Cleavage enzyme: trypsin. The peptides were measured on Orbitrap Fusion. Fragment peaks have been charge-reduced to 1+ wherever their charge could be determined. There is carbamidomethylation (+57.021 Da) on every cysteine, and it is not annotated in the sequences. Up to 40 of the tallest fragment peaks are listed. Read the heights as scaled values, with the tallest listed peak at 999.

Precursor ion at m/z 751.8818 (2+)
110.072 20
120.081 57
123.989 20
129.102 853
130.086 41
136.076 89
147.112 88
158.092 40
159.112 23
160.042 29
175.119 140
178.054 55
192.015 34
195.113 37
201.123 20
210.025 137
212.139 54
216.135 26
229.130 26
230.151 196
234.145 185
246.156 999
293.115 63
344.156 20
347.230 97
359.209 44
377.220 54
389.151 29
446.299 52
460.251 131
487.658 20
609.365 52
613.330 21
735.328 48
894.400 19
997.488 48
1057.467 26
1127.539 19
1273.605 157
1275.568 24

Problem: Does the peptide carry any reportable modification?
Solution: None to report.

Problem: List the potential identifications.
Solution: TKFECEVYVLSK
Assignment confidence: 0.99
Other candidates: none

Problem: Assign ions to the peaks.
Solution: 120.081 = Imm-F, 129.102 = y1-H2O, 130.086 = y1-NH3, 136.076 = Imm-Y, 147.112 = y1, 212.139 = b2-H2O, 216.135 = y2-H2O, 230.151 = b2, 234.145 = y2, 347.230 = y3, 359.209 = b3-H2O, 377.220 = b3, 389.151 = int(CEV), 446.299 = y4, 609.365 = y5, 894.400 = b7, 997.488 = y8, 1057.467 = b8, 1273.605 = y10

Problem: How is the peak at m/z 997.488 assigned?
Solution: That's y8 at m/z 997.488, in other words the last 8 residues (CEVYVLSK), charge 1+.

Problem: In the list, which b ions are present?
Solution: b2, b3, b7 and b8.